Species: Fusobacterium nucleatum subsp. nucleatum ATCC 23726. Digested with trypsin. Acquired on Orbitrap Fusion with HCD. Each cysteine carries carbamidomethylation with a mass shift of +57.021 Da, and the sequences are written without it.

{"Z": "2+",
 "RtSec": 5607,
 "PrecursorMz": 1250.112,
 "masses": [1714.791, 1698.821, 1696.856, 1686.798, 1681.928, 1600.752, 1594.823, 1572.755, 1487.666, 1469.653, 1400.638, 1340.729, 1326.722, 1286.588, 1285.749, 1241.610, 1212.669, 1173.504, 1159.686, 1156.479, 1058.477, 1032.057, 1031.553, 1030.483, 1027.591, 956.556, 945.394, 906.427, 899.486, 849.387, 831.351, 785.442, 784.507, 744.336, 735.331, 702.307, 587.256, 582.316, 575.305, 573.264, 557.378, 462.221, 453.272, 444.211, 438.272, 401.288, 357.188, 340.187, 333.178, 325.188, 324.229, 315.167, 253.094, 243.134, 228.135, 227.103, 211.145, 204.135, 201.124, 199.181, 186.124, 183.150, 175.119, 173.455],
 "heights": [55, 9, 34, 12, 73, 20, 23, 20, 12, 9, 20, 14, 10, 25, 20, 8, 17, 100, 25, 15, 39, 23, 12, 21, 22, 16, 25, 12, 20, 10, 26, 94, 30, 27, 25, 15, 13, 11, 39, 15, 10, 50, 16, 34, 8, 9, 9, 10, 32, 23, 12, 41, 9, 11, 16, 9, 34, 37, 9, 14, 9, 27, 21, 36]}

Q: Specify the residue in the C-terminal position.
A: K, lysine.

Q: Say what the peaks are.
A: 204.135 y2, 333.178 y3, 462.221 y4, 575.305 y5, 785.442 y7, 899.486 y8, 1326.722 y12, 357.188 b3, 573.264 b5, 702.307 b6, 831.351 b7, 945.394 b8, 1058.477 b9, 1173.504 b10, 1286.588 b11, 1400.638 b12, 1487.666 b13, 744.336 b13(2+), 1600.752 b14, 1714.791 b15, 906.427 b16(2+), 186.124 y2-H2O, 315.167 y3-H2O, 444.211 y4-H2O, 1156.479 b10-NH3, 1469.653 b13-H2O, 735.331 b13-H2O(2+), 849.387 b15-NH3(2+), 1030.483 a9, 1572.755 a14, 1686.798 a15, 1241.610 prec-NH3(2+), 183.150 int(PL-CO), 201.124 int(SL), 211.145 int(PL), 228.135 int(NI), 243.134 int(IE), 324.229 int(PLI), 325.188 int(LNP), 438.272 int(LNPL), 453.272 int(PLIE), 582.316 int(PLIEE)

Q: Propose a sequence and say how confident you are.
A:
1. RAESEEENIDLNSLNPLIEEGK (prob. 99%)

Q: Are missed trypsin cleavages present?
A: Cleavage was missed after R1, for a total of 1.

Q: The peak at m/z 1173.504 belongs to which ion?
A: The m/z 1173.504 peak is b10, meaning the first 10 residues (RAESEEENID), charge 1+.